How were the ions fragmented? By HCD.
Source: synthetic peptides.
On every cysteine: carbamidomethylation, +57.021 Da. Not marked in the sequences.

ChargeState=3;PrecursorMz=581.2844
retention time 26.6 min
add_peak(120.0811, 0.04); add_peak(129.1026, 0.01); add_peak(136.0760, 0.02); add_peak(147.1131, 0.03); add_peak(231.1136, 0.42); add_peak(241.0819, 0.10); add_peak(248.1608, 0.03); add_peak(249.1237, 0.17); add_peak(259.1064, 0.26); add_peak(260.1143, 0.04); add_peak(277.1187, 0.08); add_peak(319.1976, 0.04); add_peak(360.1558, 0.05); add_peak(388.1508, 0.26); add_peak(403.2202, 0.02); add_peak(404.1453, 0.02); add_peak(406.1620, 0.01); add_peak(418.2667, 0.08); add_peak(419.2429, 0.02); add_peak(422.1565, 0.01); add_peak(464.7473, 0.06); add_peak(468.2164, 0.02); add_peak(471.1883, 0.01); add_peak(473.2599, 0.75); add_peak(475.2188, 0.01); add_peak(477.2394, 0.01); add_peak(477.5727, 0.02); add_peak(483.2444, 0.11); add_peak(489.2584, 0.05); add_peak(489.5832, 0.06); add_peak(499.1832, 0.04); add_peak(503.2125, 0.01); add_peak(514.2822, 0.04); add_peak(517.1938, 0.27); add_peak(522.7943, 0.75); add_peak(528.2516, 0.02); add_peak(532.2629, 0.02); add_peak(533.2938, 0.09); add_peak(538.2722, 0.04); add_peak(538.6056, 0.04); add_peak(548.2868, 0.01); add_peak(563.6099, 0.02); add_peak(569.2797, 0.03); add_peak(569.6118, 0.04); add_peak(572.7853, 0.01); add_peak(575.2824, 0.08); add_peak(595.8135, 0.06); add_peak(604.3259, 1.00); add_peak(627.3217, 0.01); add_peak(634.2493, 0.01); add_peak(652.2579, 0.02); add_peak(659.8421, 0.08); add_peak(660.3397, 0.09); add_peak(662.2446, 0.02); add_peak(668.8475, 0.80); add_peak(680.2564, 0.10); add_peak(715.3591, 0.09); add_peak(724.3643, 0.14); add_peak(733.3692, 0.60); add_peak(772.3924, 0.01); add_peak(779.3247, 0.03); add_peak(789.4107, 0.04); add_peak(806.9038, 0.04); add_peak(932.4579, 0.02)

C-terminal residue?
K (lysine).

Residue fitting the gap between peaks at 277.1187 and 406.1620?
The observed gap, 129.0433, agrees with the residue mass of glutamate (E), 129.0426.

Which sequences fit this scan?
1. EFEEYVRQQDVATK: 99%

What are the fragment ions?
147.11 = y1 | 248.16 = y2 | 319.20 = y3 | 418.27 = y4 | 533.29 = y5 | 789.41 = y7 | 473.26 = y8²⁺ | 522.79 = y9²⁺ | 604.33 = y10²⁺ | 668.85 = y11²⁺ | 733.37 = y12²⁺ | 806.90 = y13²⁺ | 538.27 = y13³⁺ | 277.12 = b2 | 406.16 = b3 | 129.10 = y1-H2O | 772.39 = y7-NH3 | 464.75 = y8-NH3²⁺ | 514.28 = y9-NH3²⁺ | 595.81 = y10-NH3²⁺ | 659.84 = y11-H2O²⁺ | 660.34 = y11-NH3²⁺ | 724.36 = y12-H2O²⁺ | 259.11 = b2-H2O | 388.15 = b3-H2O | 517.19 = b4-H2O | 680.26 = b5-H2O | 779.32 = b6-H2O | 468.22 = b7-H2O²⁺ | 249.12 = a2 | 575.28 = precursor-H2O³⁺ | 404.15 = internal EEY-H2O | 419.24 = internal YVR | 422.16 = internal EEY | 528.25 = internal RQQD | 548.29 = internal EYVR | 120.08 = immonium F | 136.08 = immonium Y | 538.61 = y13³⁺ 13C